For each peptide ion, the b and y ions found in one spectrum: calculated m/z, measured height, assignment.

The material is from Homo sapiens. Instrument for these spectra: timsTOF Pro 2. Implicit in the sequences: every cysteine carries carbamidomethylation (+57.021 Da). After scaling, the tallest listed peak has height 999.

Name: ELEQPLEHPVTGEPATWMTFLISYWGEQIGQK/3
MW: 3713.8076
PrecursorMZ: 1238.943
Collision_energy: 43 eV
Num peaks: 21
332.193 999 y3
445.277 397 y4
573.336 588 y5
702.378 617 y6
759.400 558 y7
945.479 411 y8
1023.485 323 b18(2+)
1080.035 426 y18(2+)
1108.542 602 y9
1147.544 294 b20(2+)
1195.574 176 y10
1204.086 294 b21(2+)
1260.628 147 b22(2+)
1272.117 309 y22(2+)
1273.642 176 b11
1304.144 397 b23(2+)
1308.658 323 y11
1385.675 558 b24(2+)
1478.715 294 b25(2+)
1627.796 353 b15
1635.776 147 b28(2+)

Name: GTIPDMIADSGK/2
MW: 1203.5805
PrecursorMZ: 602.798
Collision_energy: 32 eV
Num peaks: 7
204.134 999 y2
291.166 144 y3
477.230 421 y5
721.355 241 y7
799.402 470 b8
836.382 289 y8
933.435 277 y9

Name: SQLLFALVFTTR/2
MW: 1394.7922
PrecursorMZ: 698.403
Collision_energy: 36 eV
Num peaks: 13
216.098 625 b2
276.167 775 y2
329.182 831 b3
377.214 290 y3
442.266 327 b4
524.283 551 y4
623.351 999 y5
660.372 318 b6
736.435 532 y6
807.472 140 y7
954.541 644 y8
1067.625 336 y9
1180.709 514 y10

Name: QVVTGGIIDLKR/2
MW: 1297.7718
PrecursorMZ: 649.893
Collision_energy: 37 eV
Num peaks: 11
228.134 999 b2
327.203 303 b3
416.298 182 y3
531.325 636 y4
644.409 651 y5
757.493 681 y6
814.515 151 y7
871.536 696 y8
972.584 409 y9
1071.652 666 y10
1170.720 424 y11

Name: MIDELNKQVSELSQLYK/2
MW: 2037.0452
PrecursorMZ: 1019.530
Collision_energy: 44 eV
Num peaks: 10
310.176 370 y2
489.201 999 b4
602.285 185 b5
638.351 204 y5
880.477 666 y7
967.509 481 y8
972.482 185 b8
1066.578 537 y9
1071.550 426 b9
1158.582 537 b10

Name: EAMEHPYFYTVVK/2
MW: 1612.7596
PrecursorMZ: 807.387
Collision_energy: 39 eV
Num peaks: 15
246.181 488 y2
332.127 777 b3
345.250 977 y3
446.297 289 y4
598.229 577 b5
609.361 222 y5
858.345 488 b7
1005.413 222 b8
1016.545 999 y8
1153.604 266 y9
1168.477 710 b9
1269.525 533 b10
1282.647 999 y10
1368.593 888 b11
1467.661 466 b12

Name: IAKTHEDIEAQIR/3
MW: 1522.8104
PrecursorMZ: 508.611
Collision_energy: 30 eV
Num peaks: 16
288.203 470 y2
313.223 120 b3
398.203 999 b7(2+)
416.262 450 y3
454.745 599 b8(2+)
487.299 709 y4
555.781 639 y9(2+)
606.304 130 y10(2+)
616.341 609 y5
705.870 280 y12(2+)
729.425 280 y6
795.400 150 b7
844.452 210 y7
973.495 799 y8
1110.554 280 y9
1211.601 360 y10

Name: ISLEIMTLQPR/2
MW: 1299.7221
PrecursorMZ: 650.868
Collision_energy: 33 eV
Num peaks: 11
201.123 630 b2
400.230 369 y3
443.250 323 b4
513.314 584 y4
556.334 999 b5
614.362 891 y5
745.403 353 y6
858.487 169 y7
987.529 907 y8
1100.613 538 y9
1187.645 353 y10

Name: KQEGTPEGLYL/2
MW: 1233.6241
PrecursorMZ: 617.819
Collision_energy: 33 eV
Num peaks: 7
295.165 904 y2
544.273 999 b5
691.366 174 y6
770.368 365 b7
827.389 174 b8
940.473 824 b9
1103.537 523 b10